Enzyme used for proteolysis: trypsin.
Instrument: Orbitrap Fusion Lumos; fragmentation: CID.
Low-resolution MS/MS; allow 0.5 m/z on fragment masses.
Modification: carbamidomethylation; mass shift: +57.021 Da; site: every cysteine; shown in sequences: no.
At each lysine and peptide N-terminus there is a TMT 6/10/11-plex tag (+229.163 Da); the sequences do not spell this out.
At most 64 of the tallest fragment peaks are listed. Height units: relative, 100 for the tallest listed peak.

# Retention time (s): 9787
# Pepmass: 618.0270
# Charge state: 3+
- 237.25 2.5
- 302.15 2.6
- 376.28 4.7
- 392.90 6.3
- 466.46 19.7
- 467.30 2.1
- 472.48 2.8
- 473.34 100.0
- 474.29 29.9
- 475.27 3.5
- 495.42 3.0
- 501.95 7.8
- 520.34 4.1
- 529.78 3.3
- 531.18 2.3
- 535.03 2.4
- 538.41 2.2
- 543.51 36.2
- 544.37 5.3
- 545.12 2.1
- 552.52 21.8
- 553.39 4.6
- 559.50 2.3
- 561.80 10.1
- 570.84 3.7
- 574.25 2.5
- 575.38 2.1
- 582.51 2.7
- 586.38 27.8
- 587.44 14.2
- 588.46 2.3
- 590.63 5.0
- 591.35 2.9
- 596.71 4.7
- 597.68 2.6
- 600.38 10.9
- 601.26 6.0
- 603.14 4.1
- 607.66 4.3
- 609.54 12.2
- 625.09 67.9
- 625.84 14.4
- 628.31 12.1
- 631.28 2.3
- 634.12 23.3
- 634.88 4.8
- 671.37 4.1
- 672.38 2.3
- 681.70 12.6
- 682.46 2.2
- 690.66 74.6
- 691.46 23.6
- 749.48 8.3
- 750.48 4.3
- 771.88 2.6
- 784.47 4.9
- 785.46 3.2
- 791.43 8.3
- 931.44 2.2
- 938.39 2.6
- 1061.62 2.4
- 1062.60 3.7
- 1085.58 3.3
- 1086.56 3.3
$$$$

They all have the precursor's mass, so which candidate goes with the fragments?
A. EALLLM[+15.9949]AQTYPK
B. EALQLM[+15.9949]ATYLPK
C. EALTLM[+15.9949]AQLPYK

Candidate B, EALQLM[+15.9949]ATYLPK.

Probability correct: 0.99
Fragment assignments: 376.28 y1 | 473.34 y2 | 586.38 y3 | 749.48 y4 | 591.35 y8^2+ | 671.37 b4 | 784.47 b5 | 931.44 b6 | 466.46 b6^2+ | 552.52 b8^2+ | 634.12 b9^2+ | 690.66 b10^2+ | 1085.58 b8-H2O | 1086.56 b8-NH3 | 625.09 b9-H2O^2+ | 543.51 b8-H2O^2+ or b3 | 474.29 y2 13C | 587.44 y3 13C | 672.38 b4 13C | 750.48 y4 13C | 785.46 b5 13C